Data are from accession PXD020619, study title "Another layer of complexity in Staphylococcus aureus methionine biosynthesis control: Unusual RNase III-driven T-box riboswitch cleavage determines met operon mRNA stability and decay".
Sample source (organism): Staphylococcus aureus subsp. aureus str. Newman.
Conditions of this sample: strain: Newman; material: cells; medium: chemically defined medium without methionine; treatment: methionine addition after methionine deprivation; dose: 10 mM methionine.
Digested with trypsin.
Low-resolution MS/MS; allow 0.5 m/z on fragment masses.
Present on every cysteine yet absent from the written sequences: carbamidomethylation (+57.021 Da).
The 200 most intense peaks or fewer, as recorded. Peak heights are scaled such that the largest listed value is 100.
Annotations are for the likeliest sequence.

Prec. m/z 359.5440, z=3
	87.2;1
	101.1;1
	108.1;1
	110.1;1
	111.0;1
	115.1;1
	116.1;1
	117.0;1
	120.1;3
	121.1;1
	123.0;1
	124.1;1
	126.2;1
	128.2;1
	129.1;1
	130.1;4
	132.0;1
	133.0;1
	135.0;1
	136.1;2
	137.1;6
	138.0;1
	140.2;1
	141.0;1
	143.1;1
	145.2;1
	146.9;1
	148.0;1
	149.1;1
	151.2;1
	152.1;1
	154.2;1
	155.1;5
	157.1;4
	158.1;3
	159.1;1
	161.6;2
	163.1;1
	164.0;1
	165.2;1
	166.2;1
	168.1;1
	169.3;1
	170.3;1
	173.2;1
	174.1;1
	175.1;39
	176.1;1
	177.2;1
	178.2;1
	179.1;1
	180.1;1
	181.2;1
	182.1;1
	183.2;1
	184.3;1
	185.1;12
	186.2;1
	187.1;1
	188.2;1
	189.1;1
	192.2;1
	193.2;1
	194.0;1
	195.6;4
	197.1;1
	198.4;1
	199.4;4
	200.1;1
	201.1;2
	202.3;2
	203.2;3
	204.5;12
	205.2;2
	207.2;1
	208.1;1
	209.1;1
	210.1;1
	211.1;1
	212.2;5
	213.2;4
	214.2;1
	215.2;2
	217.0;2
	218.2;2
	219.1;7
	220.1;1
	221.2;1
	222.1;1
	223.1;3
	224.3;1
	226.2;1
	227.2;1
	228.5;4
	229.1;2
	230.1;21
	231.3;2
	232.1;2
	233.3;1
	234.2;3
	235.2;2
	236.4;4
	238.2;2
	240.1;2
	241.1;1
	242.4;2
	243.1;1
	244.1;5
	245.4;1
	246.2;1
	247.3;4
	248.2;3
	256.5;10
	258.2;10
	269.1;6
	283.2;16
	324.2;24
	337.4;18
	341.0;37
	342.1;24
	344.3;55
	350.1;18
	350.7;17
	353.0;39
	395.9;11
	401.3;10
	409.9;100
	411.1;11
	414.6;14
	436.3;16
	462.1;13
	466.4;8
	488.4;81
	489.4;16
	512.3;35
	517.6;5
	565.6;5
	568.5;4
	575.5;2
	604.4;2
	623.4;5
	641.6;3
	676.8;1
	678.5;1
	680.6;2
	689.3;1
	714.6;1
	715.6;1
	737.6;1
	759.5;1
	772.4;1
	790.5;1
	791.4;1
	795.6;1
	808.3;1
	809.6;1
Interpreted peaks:
155.1 → y1
512.3 → y4
256.5 → y4^2
236.4 → b2
436.3 → b4
283.2 → b5^2
341.0 → b6^2
137.1 → y1-18
462.1 → b8^2 or y8-18^2
Top hit: K(+8)VSIEDLEK(+8) (80%)
Precursor neutral mass: 1075.610 Da